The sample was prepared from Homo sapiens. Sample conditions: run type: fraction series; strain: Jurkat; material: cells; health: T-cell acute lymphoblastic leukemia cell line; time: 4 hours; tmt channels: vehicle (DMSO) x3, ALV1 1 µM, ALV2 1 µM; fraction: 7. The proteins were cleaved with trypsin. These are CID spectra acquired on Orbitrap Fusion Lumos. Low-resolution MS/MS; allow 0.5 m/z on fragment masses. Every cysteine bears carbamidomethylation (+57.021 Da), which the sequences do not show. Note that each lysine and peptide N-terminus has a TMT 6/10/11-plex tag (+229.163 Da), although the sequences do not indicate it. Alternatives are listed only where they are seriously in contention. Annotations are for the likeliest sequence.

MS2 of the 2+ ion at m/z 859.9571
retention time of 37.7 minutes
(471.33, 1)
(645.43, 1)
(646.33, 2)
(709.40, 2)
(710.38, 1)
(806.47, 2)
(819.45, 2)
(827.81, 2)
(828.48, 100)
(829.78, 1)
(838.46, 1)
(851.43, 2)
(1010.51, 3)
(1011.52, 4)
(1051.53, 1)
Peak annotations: 709.40 = y(4)+ | 471.33 = b(3)+ +GPS | 1010.51 = b(8)+ | 710.38 = y(4)+ 13C
ID: GPSPTPEDVSM(+15.99)K (low, 60%)